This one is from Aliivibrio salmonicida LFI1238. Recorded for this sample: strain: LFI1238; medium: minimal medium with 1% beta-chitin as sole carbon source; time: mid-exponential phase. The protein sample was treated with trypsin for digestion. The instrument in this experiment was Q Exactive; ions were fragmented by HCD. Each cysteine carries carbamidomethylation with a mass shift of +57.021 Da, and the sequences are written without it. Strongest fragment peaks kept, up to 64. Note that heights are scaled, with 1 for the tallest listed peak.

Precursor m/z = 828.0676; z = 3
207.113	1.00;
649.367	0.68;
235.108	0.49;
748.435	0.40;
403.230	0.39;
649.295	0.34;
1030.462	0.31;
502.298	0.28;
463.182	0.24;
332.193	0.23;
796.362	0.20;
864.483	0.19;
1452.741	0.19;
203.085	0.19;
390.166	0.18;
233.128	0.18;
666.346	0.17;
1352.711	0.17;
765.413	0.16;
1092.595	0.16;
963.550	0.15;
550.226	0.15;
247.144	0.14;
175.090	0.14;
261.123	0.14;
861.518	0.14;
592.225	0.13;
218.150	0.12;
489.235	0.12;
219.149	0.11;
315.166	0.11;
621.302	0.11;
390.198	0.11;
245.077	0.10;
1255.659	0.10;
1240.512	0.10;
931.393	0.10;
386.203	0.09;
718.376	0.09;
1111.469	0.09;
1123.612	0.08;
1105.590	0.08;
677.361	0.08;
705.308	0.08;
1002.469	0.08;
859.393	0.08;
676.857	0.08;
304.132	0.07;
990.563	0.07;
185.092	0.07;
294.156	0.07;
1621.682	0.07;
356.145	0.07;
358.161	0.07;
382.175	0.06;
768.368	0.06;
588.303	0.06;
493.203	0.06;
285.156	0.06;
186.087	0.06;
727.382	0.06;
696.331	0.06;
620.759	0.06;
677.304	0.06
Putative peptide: SFFPEEHGVPSYDELVFVANAK
Assignment confidence: secure
Competing matches: none close
Modified residues: none; Chemical formula: C116H164N26O35; Bonds covered: 13 of 21; Protein: Exported protein (VSAL_II0489, B6ERB2); Position in protein: 200-221; Protein's organism: Aliivibrio salmonicida; Residues whose order the peaks leave open: S1-F2, P4-G8, P10-Y12, A21-K22
Peak identities:
207.113	1.00 a2;
649.367	0.68 y6;
235.108	0.49 b2;
748.435	0.40 y7;
403.230	0.39 y4;
649.295	0.34 int(PEEHGV);
1030.462	0.31 b9;
502.298	0.28 y5;
463.182	0.24 int(PSYD);
332.193	0.23 y3;
796.362	0.20 unknown;
864.483	0.19 unknown;
1452.741	0.19 y13;
203.085	0.19 unknown;
390.166	0.18 unknown;
233.128	0.18 unknown;
666.346	0.17 unknown;
1352.711	0.17 unknown;
765.413	0.16 unknown;
1092.595	0.16 unknown;
963.550	0.15 unknown;
550.226	0.15 int(PEEHG);
247.144	0.14 int(VF);
175.090	0.14 unknown;
261.123	0.14 unknown;
861.518	0.14 y8;
592.225	0.13 int(PSYDE);
218.150	0.12 y2;
489.235	0.12 unknown;
219.149	0.11 int(VF-CO);
315.166	0.11 y3-NH3;
621.302	0.11 unknown;
390.198	0.11 unknown;
245.077	0.10 int(DE);
1255.659	0.10 unknown;
1240.512	0.10 unknown;
931.393	0.10 b8;
386.203	0.09 y4-NH3;
718.376	0.09 unknown;
1111.469	0.09 unknown;
1123.612	0.08 unknown;
1105.590	0.08 y10;
677.361	0.08 unknown;
705.308	0.08 int(PSYDEL);
1002.469	0.08 a9;
859.393	0.08 unknown;
676.857	0.08 unknown;
304.132	0.07 unknown;
990.563	0.07 y9;
185.092	0.07 int(PS);
294.156	0.07 int(HGV);
1621.682	0.07 b14;
356.145	0.07 int(PEE);
358.161	0.07 int(DEL);
382.175	0.06 b3;
768.368	0.06 unknown;
588.303	0.06 unknown;
493.203	0.06 int(PEEH);
285.156	0.06 int(VAN);
186.087	0.06 int(AN);
727.382	0.06 unknown;
696.331	0.06 unknown;
620.759	0.06 unknown;
677.304	0.06 unknown
Looks chimeric with: AMTPYEVVVYLNEK/2 at m/z 828.42, with b2 203.085, b3 304.132, y3 390.198, y5 666.346, y6 765.413, y7 864.483, y8 963.550, y9 1092.595, y10 1255.659, y11 1352.711